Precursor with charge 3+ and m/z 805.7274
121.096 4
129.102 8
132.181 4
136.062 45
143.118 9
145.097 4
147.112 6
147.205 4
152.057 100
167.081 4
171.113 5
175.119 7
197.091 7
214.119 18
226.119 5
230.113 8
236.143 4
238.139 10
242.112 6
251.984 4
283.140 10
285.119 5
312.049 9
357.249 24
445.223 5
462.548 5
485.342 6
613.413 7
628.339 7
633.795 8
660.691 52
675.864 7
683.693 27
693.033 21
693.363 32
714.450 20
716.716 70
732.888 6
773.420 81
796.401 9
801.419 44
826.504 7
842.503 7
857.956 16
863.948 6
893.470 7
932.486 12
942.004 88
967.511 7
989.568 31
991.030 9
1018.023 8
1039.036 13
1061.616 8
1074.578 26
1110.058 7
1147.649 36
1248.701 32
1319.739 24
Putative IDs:
  VNS[+79.9663]TANAETQATSAFQTQKPLK (prob. 80%)
  VNST[+79.9663]ANAETQATSAFQTQKPLK (prob. 5%)
The fragments leave the site open.
Species: Homo sapiens
Fragment assignments, taking the likeliest candidate:
121.096 4 ?
129.102 8 y1-H2O
132.181 4 ?
136.062 45 ?
143.118 9 ?
145.097 4 ?
147.112 6 y1
147.205 4 ?
152.057 100 ?
167.081 4 ?
171.113 5 ?
175.119 7 ?
197.091 7 b2-NH3
214.119 18 b2
226.119 5 ?
230.113 8 ?
236.143 4 ?
238.139 10 ?
242.112 6 ?
251.984 4 ?
283.140 10 b3-H3PO4
285.119 5 ?
312.049 9 ?
357.249 24 y3
445.223 5 ?
462.548 5 ?
485.342 6 y4
613.413 7 y5
628.339 7 ?
633.795 8 ?
660.691 52 ?
675.864 7 ?
683.693 27 ?
693.033 21 ?
693.363 32 ?
714.450 20 y6
716.716 70 ?
732.888 6 ?
773.420 81 ?
796.401 9 ?
801.419 44 ?
826.504 7 ?
842.503 7 y7
857.956 16 ?
863.948 6 ?
893.470 7 ?
932.486 12 ?
942.004 88 ?
967.511 7 y18²⁺
989.568 31 y8
991.030 9 ?
1018.023 8 y19²⁺
1039.036 13 ?
1061.616 8 ?
1074.578 26 ?
1110.058 7 ?
1147.649 36 y10
1248.701 32 y11
1319.739 24 y12

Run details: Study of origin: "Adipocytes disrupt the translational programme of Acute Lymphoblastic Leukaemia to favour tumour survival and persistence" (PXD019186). Material from Homo sapiens was analysed. The study asks how bone marrow adipocytes change the signalling of acute lymphoblastic leukaemia cells. Nalm-6 cells were co-cultured with 3T3-L1 adipocytes or pre-adipocytes for 24 or 72 h, then profiled by label-free phosphoproteomics. There were two biological replicates per condition, each injected twice. Digestion of the proteins employed trypsin. Spectrometer: Q Exactive.